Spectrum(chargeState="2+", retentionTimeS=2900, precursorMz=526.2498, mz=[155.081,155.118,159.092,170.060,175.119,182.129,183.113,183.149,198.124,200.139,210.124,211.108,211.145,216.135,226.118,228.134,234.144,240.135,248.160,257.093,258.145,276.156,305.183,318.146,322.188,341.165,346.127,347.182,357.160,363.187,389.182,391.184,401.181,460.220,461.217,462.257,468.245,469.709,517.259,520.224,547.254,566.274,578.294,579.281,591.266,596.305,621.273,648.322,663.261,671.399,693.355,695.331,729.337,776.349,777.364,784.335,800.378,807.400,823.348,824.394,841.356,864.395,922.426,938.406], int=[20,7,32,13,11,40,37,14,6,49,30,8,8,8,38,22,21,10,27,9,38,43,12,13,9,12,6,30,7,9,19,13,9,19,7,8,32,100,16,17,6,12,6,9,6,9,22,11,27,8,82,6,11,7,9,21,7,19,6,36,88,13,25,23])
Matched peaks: 183.149 a2, 211.145 b2, 258.145 y2-H2O, 276.156 y2, 318.146 internal PGY, 346.127 internal TED, 391.184 y3, 469.709 y8^2, 520.224 y4, 621.273 y5, 663.261 internal PGYTED, 776.349 b7, 784.335 y6, 823.348 y7-H2O, 841.356 y7, 938.406 y8
Peptide call: LPGYTEDEK - 0.99
PTMs: none
Precursor error: -1.8 ppm
Matched intensity: 34%
Backbone bonds with an ion: 7 of 8
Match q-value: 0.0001
Precursor neutral mass: 1050.485 Da
Order taken from the database: E8-K9
Another precursor seems to contribute: QVMPQYASK, 2+, precursor 526.27. Ions: 228.134 b2, 234.144 y2, 305.183 y3, 468.245 y4, 596.305 y5, 693.355 y6, 824.394 y7

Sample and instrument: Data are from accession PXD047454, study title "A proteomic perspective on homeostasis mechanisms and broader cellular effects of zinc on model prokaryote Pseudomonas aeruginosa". The biological material was derived from Pseudomonas aeruginosa PAO1. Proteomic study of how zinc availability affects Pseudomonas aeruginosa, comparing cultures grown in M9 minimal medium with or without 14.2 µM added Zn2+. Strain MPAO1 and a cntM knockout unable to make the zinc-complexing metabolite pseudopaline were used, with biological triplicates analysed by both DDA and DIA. Experimental condition: material: cells; medium: M9 minimal medium; time: 16 h (mid-log phase). Digestion was done with trypsin. Acquisition instrument: Q Exactive.